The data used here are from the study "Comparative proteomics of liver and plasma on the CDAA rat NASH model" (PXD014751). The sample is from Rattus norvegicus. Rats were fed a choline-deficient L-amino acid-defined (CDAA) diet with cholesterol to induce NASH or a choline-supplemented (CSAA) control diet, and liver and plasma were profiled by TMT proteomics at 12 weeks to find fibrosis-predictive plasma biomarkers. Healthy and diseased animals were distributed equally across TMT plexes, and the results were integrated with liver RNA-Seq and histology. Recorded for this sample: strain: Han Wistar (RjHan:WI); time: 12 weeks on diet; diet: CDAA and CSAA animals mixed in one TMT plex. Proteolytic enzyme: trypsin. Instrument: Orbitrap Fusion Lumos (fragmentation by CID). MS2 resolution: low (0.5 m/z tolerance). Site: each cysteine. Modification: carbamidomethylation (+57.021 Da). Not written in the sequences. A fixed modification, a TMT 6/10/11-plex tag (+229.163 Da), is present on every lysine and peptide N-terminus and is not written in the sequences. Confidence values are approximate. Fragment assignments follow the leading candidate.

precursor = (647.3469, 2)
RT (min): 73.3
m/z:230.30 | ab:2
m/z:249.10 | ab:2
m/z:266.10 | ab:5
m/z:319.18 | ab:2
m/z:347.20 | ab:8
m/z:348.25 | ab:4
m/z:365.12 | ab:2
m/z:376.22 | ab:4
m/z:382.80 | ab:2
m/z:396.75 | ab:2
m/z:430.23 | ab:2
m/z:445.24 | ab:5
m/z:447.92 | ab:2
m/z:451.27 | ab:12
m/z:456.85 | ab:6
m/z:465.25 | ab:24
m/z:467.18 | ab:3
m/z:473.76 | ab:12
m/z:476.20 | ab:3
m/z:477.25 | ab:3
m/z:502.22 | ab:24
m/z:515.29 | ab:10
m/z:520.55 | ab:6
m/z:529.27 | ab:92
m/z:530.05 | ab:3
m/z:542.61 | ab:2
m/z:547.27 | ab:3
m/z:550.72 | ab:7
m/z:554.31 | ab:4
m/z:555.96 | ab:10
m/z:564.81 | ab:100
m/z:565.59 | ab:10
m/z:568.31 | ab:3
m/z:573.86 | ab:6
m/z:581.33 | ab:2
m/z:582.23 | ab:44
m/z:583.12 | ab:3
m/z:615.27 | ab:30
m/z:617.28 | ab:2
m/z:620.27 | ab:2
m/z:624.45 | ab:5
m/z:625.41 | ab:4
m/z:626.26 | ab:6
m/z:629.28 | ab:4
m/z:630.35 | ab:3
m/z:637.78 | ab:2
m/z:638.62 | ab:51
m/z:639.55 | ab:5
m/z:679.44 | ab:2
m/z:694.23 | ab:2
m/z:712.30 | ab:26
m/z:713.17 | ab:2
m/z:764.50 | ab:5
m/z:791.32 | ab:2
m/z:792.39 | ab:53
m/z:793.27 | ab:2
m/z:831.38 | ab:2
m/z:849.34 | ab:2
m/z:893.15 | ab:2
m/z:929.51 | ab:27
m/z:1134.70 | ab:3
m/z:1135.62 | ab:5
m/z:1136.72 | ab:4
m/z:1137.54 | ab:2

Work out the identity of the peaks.
347.20 -> y3-H2O+, 365.12 -> y3+, 445.24 -> b2+, 465.25 -> b6++, 502.22 -> y4+, 529.27 -> b7++, 554.31 -> a3+, 555.96 -> b8-H2O++, 564.81 -> b8++, 582.23 -> b3+, 583.12 -> b3+ isotope, 615.27 -> y5+, 638.62 -> prec-H2O++, 679.44 -> b4+, 712.30 -> y6+, 713.17 -> y6+ isotope, 792.39 -> b5+, 793.27 -> b5+ isotope, 929.51 -> b6+

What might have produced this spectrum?
TNHPLHQAF [secure, 99%]

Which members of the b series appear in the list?
b2, b3, b4, b5, b6, b7 and b8.

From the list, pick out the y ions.
y3, y4, y5 and y6.

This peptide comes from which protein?
Choline dehydrogenase, mitochondrial (Chdh, Q6UPE0), residues 199 to 207; the same sequence is also encoded elsewhere (other genes: 1).